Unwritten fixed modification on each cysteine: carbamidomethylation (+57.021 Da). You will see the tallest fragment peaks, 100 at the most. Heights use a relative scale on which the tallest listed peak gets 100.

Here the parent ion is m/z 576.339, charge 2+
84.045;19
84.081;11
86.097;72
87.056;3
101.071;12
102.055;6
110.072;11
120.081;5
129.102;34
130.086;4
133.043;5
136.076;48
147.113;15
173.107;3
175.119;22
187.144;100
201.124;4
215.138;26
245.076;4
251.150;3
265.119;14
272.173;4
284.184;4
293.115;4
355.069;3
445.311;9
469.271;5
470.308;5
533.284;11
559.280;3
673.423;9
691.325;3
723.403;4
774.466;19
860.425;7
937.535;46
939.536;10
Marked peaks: y1 +K at 147.113; y4 +GLK at 445.311; y6 +ID at 673.423; y7 +T at 774.466; y8 +Y at 937.535; y8²⁺ at 469.271; b2 +TI at 215.138; y1-H2O at 129.102; y1-NH3 at 130.086; a2 at 187.144; int(YT) at 265.119; imm(K-NH3) at 84.081; imm(L/I) at 86.097; imm(Y) at 136.076
Putative IDs:
1) TIYTIDGLKK [near certain]
Matched intensity: 72% | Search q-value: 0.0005

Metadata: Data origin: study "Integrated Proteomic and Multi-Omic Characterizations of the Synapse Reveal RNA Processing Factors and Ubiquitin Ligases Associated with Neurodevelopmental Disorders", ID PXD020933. The study covers Homo sapiens and Mus musculus. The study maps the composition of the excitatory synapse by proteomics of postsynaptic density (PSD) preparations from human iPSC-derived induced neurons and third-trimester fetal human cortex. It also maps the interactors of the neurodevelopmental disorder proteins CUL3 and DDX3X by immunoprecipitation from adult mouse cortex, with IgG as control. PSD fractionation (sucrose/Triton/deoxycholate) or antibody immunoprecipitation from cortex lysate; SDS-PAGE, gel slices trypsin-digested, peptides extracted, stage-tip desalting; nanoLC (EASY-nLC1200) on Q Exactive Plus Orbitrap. Digestion protease: trypsin. The peptide ions were fragmented by HCD.